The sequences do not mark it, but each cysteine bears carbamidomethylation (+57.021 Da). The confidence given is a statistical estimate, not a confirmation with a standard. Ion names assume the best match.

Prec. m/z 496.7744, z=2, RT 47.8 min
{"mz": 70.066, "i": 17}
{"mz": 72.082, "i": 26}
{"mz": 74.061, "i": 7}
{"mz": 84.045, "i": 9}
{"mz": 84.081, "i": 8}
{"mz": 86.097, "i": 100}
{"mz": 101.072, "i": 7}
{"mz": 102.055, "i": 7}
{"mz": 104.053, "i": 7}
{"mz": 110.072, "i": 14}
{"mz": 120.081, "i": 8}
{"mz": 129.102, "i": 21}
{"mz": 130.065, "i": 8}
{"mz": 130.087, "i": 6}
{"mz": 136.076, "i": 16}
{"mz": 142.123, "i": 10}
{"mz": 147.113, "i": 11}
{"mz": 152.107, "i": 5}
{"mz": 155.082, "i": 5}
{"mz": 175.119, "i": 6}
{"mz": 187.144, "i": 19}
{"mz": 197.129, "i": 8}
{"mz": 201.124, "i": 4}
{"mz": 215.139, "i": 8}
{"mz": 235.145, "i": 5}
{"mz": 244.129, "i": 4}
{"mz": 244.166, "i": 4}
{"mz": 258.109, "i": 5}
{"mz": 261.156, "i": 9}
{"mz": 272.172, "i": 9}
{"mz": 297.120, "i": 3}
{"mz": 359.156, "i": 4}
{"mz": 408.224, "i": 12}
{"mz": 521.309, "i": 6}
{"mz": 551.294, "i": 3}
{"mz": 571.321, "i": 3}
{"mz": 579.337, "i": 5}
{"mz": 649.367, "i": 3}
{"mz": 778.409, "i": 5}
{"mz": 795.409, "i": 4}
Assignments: [(147.113, "y1"), (261.156, "y2"), (408.224, "y3"), (521.309, "y4"), (649.367, "y5"), (778.409, "y6"), (215.139, "b2"), (129.102, "y1-H2O"), (130.087, "y1-NH3"), (244.129, "y2-NH3"), (197.129, "b2-H2O"), (187.144, "a2"), (258.109, "internal EQ"), (359.156, "internal TEQ"), (74.061, "immonium T"), (84.045, "immonium E-H2O"), (84.081, "immonium K-NH3"), (86.097, "immonium L/I"), (101.072, "immonium Q"), (102.055, "immonium E"), (120.081, "immonium F")]
Peptide call: LTEQIFNK (confidence 99%)
Molecular formula: C45H73N11O14
Precursor error: +0.4 ppm
Matched intensity: 63%
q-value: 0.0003
Residues whose order the peaks leave open: L1-T2

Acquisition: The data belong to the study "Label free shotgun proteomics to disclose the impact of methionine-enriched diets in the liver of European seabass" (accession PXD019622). The analysed material came from Dicentrarchus labrax. Sample details: material: liver; time: 85 days of feeding. Proteolytic enzyme: trypsin. The instrument in this experiment was Q Exactive.